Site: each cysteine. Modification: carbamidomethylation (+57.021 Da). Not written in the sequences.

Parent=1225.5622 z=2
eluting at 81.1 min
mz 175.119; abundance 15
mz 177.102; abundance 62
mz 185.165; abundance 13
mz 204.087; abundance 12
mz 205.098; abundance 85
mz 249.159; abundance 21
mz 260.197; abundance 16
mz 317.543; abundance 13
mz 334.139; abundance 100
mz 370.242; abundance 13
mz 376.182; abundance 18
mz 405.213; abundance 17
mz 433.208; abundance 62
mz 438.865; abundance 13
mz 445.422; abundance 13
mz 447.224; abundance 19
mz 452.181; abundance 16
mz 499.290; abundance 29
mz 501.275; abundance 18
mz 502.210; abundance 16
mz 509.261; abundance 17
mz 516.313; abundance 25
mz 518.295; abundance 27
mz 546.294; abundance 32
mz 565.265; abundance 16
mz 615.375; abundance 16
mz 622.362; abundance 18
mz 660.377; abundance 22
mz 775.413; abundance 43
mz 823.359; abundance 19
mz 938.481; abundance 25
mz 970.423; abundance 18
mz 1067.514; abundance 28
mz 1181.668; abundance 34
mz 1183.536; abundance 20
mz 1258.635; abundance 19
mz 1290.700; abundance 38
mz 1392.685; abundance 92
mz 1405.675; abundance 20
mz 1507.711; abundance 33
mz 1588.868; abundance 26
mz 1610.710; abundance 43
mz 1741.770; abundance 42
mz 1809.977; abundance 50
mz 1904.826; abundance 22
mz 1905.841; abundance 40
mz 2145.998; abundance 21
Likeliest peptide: FEVLYMCDPIDEYCVQQLK (99%)
Modified residues: only the fixed ones
Molecular formula: C109H164N24O34S3
Share of listed intensity explained: 25%
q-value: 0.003
Termini: one end was not made by the enzyme
Residues the ladder does not order: F1-V3, L4-C7, P9-D11, L18-K19
Explained peaks: y11 1392.69; y6 775.41; y12 1507.71; y4-NH3 499.29; y8 1067.51; y4 516.31; y7 938.48; b3 376.18; y2 260.20; y5 615.38; y3-H2O 370.24

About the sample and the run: The digest was prepared with trypsin. Method used for fragmentation: HCD.